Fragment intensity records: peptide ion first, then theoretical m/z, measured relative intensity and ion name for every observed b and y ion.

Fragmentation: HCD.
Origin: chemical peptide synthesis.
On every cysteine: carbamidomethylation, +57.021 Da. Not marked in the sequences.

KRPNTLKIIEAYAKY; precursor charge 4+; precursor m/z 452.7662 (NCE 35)
m/z = 182.081 rel = 100 assignment = y1
m/z = 272.642 rel = 12 assignment = y4²⁺
m/z = 285.203 rel = 8 assignment = b2
m/z = 299.177 rel = 4 assignment = b5²⁺
m/z = 310.176 rel = 92 assignment = y2
m/z = 355.719 rel = 12 assignment = b6²⁺
m/z = 381.213 rel = 79 assignment = y3
m/z = 419.767 rel = 33 assignment = b7²⁺
m/z = 476.309 rel = 42 assignment = b8²⁺
m/z = 496.299 rel = 4 assignment = b4
m/z = 532.851 rel = 8 assignment = b9²⁺
m/z = 544.277 rel = 38 assignment = y4
m/z = 597.372 rel = 12 assignment = b10²⁺
m/z = 615.314 rel = 29 assignment = y5
m/z = 632.890 rel = 17 assignment = b11²⁺
m/z = 710.431 rel = 42 assignment = b6
m/z = 744.356 rel = 12 assignment = y6
m/z = 838.526 rel = 8 assignment = b7

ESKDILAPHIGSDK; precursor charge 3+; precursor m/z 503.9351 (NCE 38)
m/z = 147.113 rel = 34 assignment = y1
m/z = 217.082 rel = 3 assignment = b2
m/z = 262.140 rel = 20 assignment = y2
m/z = 328.672 rel = 48 assignment = y6²⁺
m/z = 345.177 rel = 3 assignment = b3
m/z = 349.172 rel = 14 assignment = y3
m/z = 377.198 rel = 66 assignment = y7²⁺
m/z = 406.193 rel = 82 assignment = y4
m/z = 412.717 rel = 11 assignment = y8²⁺
m/z = 460.204 rel = 13 assignment = b4
m/z = 469.259 rel = 5 assignment = y9²⁺
m/z = 496.264 rel = 1 assignment = b9²⁺
m/z = 519.277 rel = 100 assignment = y5
m/z = 573.288 rel = 13 assignment = b5
m/z = 583.314 rel = 2 assignment = y11²⁺
m/z = 647.362 rel = 5 assignment = y12²⁺
m/z = 656.336 rel = 57 assignment = y6
m/z = 686.372 rel = 4 assignment = b6
m/z = 753.389 rel = 79 assignment = y7
m/z = 757.409 rel = 6 assignment = b7
m/z = 824.426 rel = 24 assignment = y8
m/z = 854.462 rel = 2 assignment = b8
m/z = 937.510 rel = 14 assignment = y9
m/z = 1050.594 rel = 2 assignment = y10
m/z = 1165.621 rel = 2 assignment = y11

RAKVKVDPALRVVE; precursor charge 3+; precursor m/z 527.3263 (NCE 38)
m/z = 148.060 rel = 6 assignment = y1
m/z = 247.129 rel = 1 assignment = y2
m/z = 292.206 rel = 22 assignment = b5²⁺
m/z = 341.740 rel = 16 assignment = b6²⁺
m/z = 356.240 rel = 7 assignment = b3
m/z = 392.240 rel = 18 assignment = y7²⁺
m/z = 399.253 rel = 58 assignment = b7²⁺
m/z = 447.780 rel = 1 assignment = b8²⁺
m/z = 455.309 rel = 12 assignment = b4
m/z = 483.298 rel = 3 assignment = b9²⁺
m/z = 502.298 rel = 4 assignment = y4
m/z = 583.404 rel = 15 assignment = b5
m/z = 615.382 rel = 12 assignment = y5
m/z = 617.891 rel = 2 assignment = b11²⁺
m/z = 667.425 rel = 1 assignment = b12²⁺
m/z = 682.472 rel = 3 assignment = b6
m/z = 686.420 rel = 16 assignment = y6
m/z = 783.472 rel = 100 assignment = y7
m/z = 797.499 rel = 11 assignment = b7
m/z = 898.499 rel = 12 assignment = y8
m/z = 997.568 rel = 4 assignment = y9

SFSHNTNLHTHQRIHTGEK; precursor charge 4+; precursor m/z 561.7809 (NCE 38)
m/z = 147.113 rel = 100 assignment = y1
m/z = 167.092 rel = 23 assignment = y3²⁺
m/z = 235.108 rel = 68 assignment = b2
m/z = 333.177 rel = 35 assignment = y3
m/z = 434.225 rel = 52 assignment = y4
m/z = 484.767 rel = 18 assignment = y8²⁺
m/z = 553.297 rel = 73 assignment = y9²⁺
m/z = 571.283 rel = 35 assignment = y5
m/z = 603.821 rel = 53 assignment = y10²⁺
m/z = 641.661 rel = 27 assignment = y16³⁺
m/z = 672.350 rel = 38 assignment = y11²⁺
m/z = 788.332 rel = 30 assignment = b7
m/z = 837.416 rel = 18 assignment = b14²⁺
m/z = 893.459 rel = 44 assignment = y15²⁺
m/z = 968.527 rel = 27 assignment = y8
m/z = 1105.586 rel = 27 assignment = y9

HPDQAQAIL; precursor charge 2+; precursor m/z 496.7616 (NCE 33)
m/z = 132.102 rel = 15 assignment = y1
m/z = 235.119 rel = 15 assignment = b2
m/z = 239.606 rel = 2 assignment = b4²⁺
m/z = 245.186 rel = 12 assignment = y2
m/z = 275.124 rel = 16 assignment = b5²⁺
m/z = 339.154 rel = 26 assignment = b6²⁺
m/z = 350.146 rel = 2 assignment = b3
m/z = 374.672 rel = 12 assignment = b7²⁺
m/z = 478.204 rel = 16 assignment = b4
m/z = 549.242 rel = 27 assignment = b5
m/z = 677.300 rel = 53 assignment = b6
m/z = 748.337 rel = 100 assignment = b7
m/z = 861.421 rel = 9 assignment = b8

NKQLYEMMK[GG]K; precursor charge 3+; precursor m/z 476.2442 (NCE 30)
m/z = 147.113 rel = 29 assignment = y1
m/z = 243.145 rel = 31 assignment = b2
m/z = 324.179 rel = 6 assignment = b5²⁺
m/z = 326.169 rel = 11 assignment = y4²⁺
m/z = 371.204 rel = 29 assignment = b3
m/z = 388.701 rel = 8 assignment = b6²⁺
m/z = 389.251 rel = 70 assignment = y2
m/z = 484.288 rel = 100 assignment = b4
m/z = 520.291 rel = 92 assignment = y3
m/z = 647.351 rel = 34 assignment = b5
m/z = 651.332 rel = 99 assignment = y4
m/z = 656.841 rel = 30 assignment = y9²⁺
m/z = 776.394 rel = 34 assignment = b6
m/z = 780.374 rel = 63 assignment = y5
m/z = 907.434 rel = 7 assignment = b7
m/z = 943.438 rel = 12 assignment = y6

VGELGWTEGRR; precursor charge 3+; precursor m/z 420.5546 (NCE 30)
m/z = 157.097 rel = 6 assignment = b2
m/z = 175.119 rel = 5 assignment = y1
m/z = 286.140 rel = 3 assignment = b3
m/z = 309.670 rel = 2 assignment = y5²⁺
m/z = 388.242 rel = 3 assignment = y3
m/z = 402.709 rel = 3 assignment = y6²⁺
m/z = 431.220 rel = 18 assignment = y7²⁺
m/z = 487.762 rel = 26 assignment = y8²⁺
m/z = 517.284 rel = 1 assignment = y4
m/z = 543.272 rel = 5 assignment = b10²⁺
m/z = 552.283 rel = 17 assignment = y9²⁺
m/z = 580.794 rel = 100 assignment = y10²⁺
m/z = 618.332 rel = 2 assignment = y5
m/z = 861.433 rel = 1 assignment = y7

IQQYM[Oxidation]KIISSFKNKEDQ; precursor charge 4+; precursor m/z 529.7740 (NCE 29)
m/z = 147.076 rel = 78 assignment = y1
m/z = 242.150 rel = 56 assignment = b2
m/z = 262.103 rel = 17 assignment = y2
m/z = 370.208 rel = 8 assignment = b3
m/z = 381.193 rel = 11 assignment = y6²⁺
m/z = 404.705 rel = 6 assignment = b6²⁺
m/z = 454.727 rel = 8 assignment = y7²⁺
m/z = 461.247 rel = 8 assignment = b7²⁺
m/z = 479.596 rel = 6 assignment = y12³⁺
m/z = 498.243 rel = 11 assignment = y8²⁺
m/z = 517.789 rel = 3 assignment = b8²⁺
m/z = 519.241 rel = 6 assignment = y4
m/z = 528.608 rel = 8 assignment = y13³⁺
m/z = 533.272 rel = 8 assignment = b4
m/z = 541.759 rel = 36 assignment = y9²⁺
m/z = 582.963 rel = 28 assignment = y14³⁺
m/z = 598.301 rel = 72 assignment = y10²⁺
m/z = 625.649 rel = 92 assignment = y15³⁺
m/z = 633.284 rel = 33 assignment = y5
m/z = 654.843 rel = 25 assignment = y11²⁺
m/z = 668.335 rel = 100 assignment = y16³⁺
m/z = 680.307 rel = 6 assignment = b5
m/z = 718.891 rel = 19 assignment = y12²⁺
m/z = 761.379 rel = 17 assignment = y6
m/z = 792.409 rel = 11 assignment = y13²⁺
m/z = 808.402 rel = 8 assignment = b6
m/z = 873.940 rel = 11 assignment = y14²⁺
m/z = 908.447 rel = 6 assignment = y7
m/z = 995.479 rel = 6 assignment = y8
m/z = 1082.511 rel = 17 assignment = y9
m/z = 1195.595 rel = 6 assignment = y10